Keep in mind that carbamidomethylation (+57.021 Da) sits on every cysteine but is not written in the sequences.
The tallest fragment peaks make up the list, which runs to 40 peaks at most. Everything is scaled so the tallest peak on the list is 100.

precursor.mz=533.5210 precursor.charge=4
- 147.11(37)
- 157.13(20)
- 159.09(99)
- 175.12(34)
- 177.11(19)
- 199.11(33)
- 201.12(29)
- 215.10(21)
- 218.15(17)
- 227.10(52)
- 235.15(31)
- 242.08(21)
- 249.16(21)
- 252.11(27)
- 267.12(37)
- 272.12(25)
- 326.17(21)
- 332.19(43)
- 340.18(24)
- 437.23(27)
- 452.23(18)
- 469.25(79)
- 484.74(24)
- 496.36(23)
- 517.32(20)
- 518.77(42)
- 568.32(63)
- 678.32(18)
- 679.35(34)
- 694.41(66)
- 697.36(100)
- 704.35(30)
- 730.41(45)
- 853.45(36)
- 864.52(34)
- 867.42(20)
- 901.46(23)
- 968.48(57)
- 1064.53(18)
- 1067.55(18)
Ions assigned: y6 (697.36) | Imm-W (159.09) | y4 (469.25) | y5 (568.32) | y9 (968.48) | b2 (227.10) | y3 (332.19) | y1 (147.11) | y8 (853.45) | y6-H2O (679.35) | a2 (199.11) | y2-NH3 (201.12) | b4-NH3 (437.23) | int(HN) (252.11) | int(VDG) (272.12) | y9(2+) (484.74) | y6-H2O(2+) (340.18) | b7 (901.46) | int(VD) (215.10) | b3 (326.17) | y4-NH3 (452.23) | b8 (1064.53) | y10 (1067.55) | y2 (218.15)
What it could be:
#1 PEVKFNWYVDGVEVHNAK (prob. 0.99)
Formula: C99H143N25O28 | Theoretical neutral mass: 2130.0534 Da | Precursor mass error: +0.7 ppm | Cleavages seen: 12 of 17 | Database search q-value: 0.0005

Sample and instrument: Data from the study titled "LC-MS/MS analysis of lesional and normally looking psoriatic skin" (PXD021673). Sample organism: Homo sapiens. Sample conditions: material: healthy skin; clinical group: healthy volunteer. The digesting enzyme was trypsin. Instrument: Q Exactive, HCD.